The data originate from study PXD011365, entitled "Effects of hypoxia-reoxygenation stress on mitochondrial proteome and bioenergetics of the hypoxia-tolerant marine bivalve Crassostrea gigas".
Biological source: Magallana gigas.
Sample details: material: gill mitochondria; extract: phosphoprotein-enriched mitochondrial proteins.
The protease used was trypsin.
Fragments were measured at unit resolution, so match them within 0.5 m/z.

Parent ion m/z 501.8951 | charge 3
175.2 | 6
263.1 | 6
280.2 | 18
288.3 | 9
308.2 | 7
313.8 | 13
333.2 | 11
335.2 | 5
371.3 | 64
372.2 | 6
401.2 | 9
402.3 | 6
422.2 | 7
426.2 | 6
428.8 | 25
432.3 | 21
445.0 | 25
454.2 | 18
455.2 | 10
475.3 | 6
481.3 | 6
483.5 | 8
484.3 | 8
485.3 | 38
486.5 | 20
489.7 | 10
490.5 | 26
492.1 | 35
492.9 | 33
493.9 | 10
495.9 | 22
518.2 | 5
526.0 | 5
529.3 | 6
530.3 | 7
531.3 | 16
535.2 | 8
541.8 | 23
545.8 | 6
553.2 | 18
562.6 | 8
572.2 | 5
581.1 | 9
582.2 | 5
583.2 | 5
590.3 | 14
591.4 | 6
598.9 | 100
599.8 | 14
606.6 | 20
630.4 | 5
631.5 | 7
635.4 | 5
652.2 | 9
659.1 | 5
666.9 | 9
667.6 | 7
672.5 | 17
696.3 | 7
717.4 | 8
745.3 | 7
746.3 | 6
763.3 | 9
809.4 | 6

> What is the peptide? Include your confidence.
{"C[+57.0215]FNLIDDKYC[+57.0215]R": 0.99}

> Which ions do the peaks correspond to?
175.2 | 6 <y1>
263.1 | 6 <?>
280.2 | 18 <a2>
288.3 | 9 <?>
308.2 | 7 <b2>
313.8 | 13 <y4²⁺>
333.2 | 11 <?>
335.2 | 5 <y2>
371.3 | 64 <y5²⁺>
372.2 | 6 <?>
401.2 | 9 <?>
402.3 | 6 <?>
422.2 | 7 <b3>
426.2 | 6 <?>
428.8 | 25 <y6²⁺>
432.3 | 21 <?>
445.0 | 25 <?>
454.2 | 18 <?>
455.2 | 10 <?>
475.3 | 6 <?>
481.3 | 6 <?>
483.5 | 8 <?>
484.3 | 8 <?>
485.3 | 38 <y7²⁺>
486.5 | 20 <?>
489.7 | 10 <?>
490.5 | 26 <?>
492.1 | 35 <?>
492.9 | 33 <?>
493.9 | 10 <?>
495.9 | 22 <parent-H2O³⁺>
518.2 | 5 <b4-NH3>
526.0 | 5 <?>
529.3 | 6 <?>
530.3 | 7 <?>
531.3 | 16 <?>
535.2 | 8 <b4>
541.8 | 23 <y8²⁺>
545.8 | 6 <?>
553.2 | 18 <?>
562.6 | 8 <?>
572.2 | 5 <?>
581.1 | 9 <?>
582.2 | 5 <?>
583.2 | 5 <?>
590.3 | 14 <?>
591.4 | 6 <?>
598.9 | 100 <y9²⁺>
599.8 | 14 <?>
606.6 | 20 <?>
630.4 | 5 <?>
631.5 | 7 <?>
635.4 | 5 <?>
652.2 | 9 <?>
659.1 | 5 <?>
666.9 | 9 <?>
667.6 | 7 <?>
672.5 | 17 <y10²⁺>
696.3 | 7 <?>
717.4 | 8 <?>
745.3 | 7 <b6-H2O>
746.3 | 6 <?>
763.3 | 9 <b6>
809.4 | 6 <?>

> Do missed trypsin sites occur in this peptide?
No cut occurred after K8, so the count is 1.

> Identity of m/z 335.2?
What appears at m/z 335.2 is y2, namely the last 2 residues (CR), charge 1+.

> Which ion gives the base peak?
m/z 598.9: y9²⁺, the last 9 residues (NLIDDKYCR), charge 2+.

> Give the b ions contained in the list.
b2, b3, b4 and b6.